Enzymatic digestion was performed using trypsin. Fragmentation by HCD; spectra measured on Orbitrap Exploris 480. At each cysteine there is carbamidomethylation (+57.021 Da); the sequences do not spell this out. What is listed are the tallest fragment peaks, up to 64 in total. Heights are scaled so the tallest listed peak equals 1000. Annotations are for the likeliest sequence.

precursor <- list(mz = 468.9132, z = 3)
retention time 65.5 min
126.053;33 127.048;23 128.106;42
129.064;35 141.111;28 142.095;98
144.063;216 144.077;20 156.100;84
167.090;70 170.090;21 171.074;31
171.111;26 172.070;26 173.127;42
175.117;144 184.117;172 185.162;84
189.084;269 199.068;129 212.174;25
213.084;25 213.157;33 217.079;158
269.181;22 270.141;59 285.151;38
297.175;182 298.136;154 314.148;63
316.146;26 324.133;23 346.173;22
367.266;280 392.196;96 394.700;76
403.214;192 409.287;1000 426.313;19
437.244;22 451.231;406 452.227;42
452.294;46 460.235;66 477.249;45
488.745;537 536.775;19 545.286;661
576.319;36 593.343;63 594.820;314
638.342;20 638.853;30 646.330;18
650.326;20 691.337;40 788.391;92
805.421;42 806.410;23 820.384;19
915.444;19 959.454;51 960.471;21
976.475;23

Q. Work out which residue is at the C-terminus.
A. It is arginine (R).

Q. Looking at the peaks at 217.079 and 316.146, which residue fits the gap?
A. The two peaks differ by 99.067; this matches valine (V), residue mass 99.068.

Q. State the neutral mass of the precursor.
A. 1403.718 Da, found by subtracting 1.00728 from the m/z and multiplying the difference by 3.

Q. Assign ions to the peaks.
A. y1 (175.12) | y4 (593.34) | y4^2+ (297.18) | y6 (805.42) | y6^2+ (403.21) | y7^2+ (460.24) | y8 (976.48) | y8^2+ (488.75) | y9^2+ (545.29) | y10^2+ (594.82) | b2 (217.08) | b3 (316.15) | y3-NH3 (477.25) | y4-NH3 (576.32) | y5-NH3 (691.34) | y5-NH3^2+ (346.17) | y6-NH3 (788.39) | y6-NH3^2+ (394.70) | y7-H2O^2+ (451.23) | y8-NH3 (959.45) | y9-NH3^2+ (536.78) | b2-H2O (199.07) | b3-H2O (298.14) | a2 (189.08) | internal LG (171.11) | internal GN (172.07) | internal VL-CO (185.16) | internal PD (213.08) | internal VL (213.16) | internal LGN (285.15)

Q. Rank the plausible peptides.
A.
#1 DTVLGNPDVYRR - 0.99

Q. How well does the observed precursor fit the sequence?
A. By calculation the m/z is 468.9125, which means an error of +1.5 ppm.

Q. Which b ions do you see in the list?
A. b2 and b3.

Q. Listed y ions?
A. y1, y4, y6, y7, y8, y9 and y10.